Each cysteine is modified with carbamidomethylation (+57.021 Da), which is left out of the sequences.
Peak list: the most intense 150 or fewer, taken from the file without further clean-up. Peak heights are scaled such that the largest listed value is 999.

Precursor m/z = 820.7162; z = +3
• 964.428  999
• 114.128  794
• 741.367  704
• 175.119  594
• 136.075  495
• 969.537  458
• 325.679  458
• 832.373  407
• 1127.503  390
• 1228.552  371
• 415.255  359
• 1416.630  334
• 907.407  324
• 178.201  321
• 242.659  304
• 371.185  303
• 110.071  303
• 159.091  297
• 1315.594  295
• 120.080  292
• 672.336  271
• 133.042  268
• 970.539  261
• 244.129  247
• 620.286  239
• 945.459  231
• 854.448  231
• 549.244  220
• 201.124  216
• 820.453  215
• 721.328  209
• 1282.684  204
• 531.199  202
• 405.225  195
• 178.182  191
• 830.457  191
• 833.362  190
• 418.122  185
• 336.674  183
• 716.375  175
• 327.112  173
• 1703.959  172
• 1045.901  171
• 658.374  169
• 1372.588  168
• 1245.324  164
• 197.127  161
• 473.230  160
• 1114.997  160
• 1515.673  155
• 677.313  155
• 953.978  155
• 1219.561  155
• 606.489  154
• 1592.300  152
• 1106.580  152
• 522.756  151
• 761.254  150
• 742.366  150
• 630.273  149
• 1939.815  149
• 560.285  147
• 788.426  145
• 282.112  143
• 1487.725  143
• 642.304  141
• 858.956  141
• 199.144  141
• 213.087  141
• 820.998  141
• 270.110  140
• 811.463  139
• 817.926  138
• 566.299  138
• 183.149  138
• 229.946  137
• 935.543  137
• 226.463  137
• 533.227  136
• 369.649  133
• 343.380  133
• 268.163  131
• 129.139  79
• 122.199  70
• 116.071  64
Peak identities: a1+ at 114.13 | imm C(cam) at 133.04 | imm Y at 136.08 | imm W at 159.09 | y1+ at 175.12 | b4+ at 415.26 | internal PCC at 418.12 | y4+ at 549.24 | y5+ at 620.29 | internal PCCIV at 630.27 | b6+ at 672.34 | y6+ at 721.33 | b7+ at 832.37 | y7+ at 907.41 | b8+ at 945.46 | y8+ at 964.43 | y9+ at 1127.50 | y10+ at 1228.55 | y11+ at 1315.59 | y12+ at 1416.63 | y13+ at 1515.67
ID: (+28.03)-LVSSPCCIVTSTYGWTANMER [high, 90%]
Molecular formula: C105H166N28O34S3
Calculated monoisotopic mass: 2459.1283 Da
Mass error: -0.6 ppm
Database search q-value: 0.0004
Protein: Heat shock protein HSP 90-beta (Hsp90ab1, P11499)
Location: 584-604
Taxon: Mus musculus
Observed mass: 2459.127 Da

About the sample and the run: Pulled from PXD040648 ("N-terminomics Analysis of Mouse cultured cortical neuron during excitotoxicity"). Sampled organism(s): Mus musculus. Conditions of this sample: strain: C57BL/6; material: primary cortical neurons (embryonic, 7 days in vitro); medium: neurobasal medium with B27; extract: N-terminal peptide enrichment (TAILS); fraction: fraction 2. Proteolysis: trypsin. Run on LTQ Orbitrap, fragmented with HCD.